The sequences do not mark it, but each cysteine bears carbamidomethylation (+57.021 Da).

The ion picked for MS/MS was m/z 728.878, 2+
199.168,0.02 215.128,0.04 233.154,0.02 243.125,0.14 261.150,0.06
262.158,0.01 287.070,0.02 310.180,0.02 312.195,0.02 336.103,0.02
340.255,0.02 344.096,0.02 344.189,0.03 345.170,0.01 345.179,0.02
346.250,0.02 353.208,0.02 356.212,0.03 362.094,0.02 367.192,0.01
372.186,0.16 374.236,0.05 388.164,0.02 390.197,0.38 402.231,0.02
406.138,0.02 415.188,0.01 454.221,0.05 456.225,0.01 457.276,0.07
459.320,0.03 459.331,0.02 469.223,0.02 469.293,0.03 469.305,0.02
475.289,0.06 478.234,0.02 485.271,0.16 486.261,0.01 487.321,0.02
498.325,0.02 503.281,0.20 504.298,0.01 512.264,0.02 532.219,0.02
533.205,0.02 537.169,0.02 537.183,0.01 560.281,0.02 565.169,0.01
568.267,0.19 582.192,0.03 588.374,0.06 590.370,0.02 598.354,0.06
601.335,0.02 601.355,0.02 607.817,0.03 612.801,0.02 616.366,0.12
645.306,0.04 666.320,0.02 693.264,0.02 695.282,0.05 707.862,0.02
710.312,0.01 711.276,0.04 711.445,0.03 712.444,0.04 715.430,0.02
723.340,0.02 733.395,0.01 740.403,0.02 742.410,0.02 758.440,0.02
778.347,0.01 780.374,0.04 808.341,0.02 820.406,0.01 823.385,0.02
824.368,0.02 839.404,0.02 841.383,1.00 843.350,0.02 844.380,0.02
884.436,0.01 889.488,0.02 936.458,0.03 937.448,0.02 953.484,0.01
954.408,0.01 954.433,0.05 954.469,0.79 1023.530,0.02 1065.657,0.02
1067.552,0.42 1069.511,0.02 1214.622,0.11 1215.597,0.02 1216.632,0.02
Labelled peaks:
mz,ion
310.180,y2 +YK
367.192,y3 +G
454.221,y4 +S
568.267,y5 +N
841.383,y7 +IC
954.469,y8 +L
1067.552,y9 +L
1214.622,y10 +F
607.817,y10²⁺
390.197,b3 +ELF
503.281,b4 +L
616.366,b5 +L
889.488,b7 +IC
711.276,y6-NH3
823.385,y7-H2O
824.368,y7-NH3
936.458,y8-H2O
937.448,y8-NH3
469.223,y8-NH3²⁺
372.186,b3-H2O
485.271,b4-H2O
598.354,b5-H2O
711.445,b6-H2O
475.289,a4
588.374,a5
388.164,int. ICN
Peptide candidates:
- ELFLLICNSGYK	very high, 99%
PTMs: only the fixed ones
Elemental formula: C67H105N15O19S
Monoisotopic mass: 1455.7432 Da
Intensity explained: 70%
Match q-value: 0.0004
Protein's organism: Mus musculus
Precursor neutral mass: 1455.741 Da

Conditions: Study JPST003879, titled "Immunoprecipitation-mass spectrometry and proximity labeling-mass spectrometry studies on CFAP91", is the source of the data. Source organism: Mus musculus. The study asks which proteins interact with or lie close to the radial spoke 3 protein CFAP91 in mouse testis and sperm. Testis lysates from wild-type mice and from Cfap91 knockout mice rescued with a CFAP91-BioID2-3xFLAG transgene were immunoprecipitated with anti-FLAG. Sperm from the same genotypes were biotin-labelled and streptavidin pull-downs were analysed by LC-MS/MS. Sample details: method: nanoLC-MS/MS, timsTOF Pro. Peptides were generated by digestion with trypsin.